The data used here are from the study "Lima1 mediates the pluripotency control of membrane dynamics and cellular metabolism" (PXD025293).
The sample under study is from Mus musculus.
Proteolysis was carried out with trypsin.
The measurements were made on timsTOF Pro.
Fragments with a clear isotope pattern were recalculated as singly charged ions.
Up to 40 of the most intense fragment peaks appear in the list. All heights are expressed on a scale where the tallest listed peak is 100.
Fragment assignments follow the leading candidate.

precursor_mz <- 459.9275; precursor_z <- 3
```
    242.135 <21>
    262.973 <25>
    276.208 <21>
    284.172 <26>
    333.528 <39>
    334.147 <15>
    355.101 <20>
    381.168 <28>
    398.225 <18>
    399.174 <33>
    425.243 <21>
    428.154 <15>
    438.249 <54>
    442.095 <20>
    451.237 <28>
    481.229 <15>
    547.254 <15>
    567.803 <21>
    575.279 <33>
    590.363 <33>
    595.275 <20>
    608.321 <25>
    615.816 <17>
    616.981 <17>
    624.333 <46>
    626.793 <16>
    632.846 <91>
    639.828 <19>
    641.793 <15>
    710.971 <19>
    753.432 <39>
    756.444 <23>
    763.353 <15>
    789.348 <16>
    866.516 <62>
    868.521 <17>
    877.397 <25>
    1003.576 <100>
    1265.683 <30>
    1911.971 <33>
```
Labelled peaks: 399.174 is NFH internal, 590.363 is y5, 608.321 is b5-NH3, 624.333 is y10-NH3^2, 632.846 is y10^2, 753.432 is y6, 866.516 is y7, 1003.576 is y8
Top candidate: LNFHLYMALKK (confidence 99%)
Calculated monoisotopic mass: 1376.7639 Da | Matched intensity: 37% | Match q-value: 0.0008 | Organism: Mus musculus | Measured neutral mass: 1376.761 Da | Order not fixed by the main ion series: N2-F3, M7-K11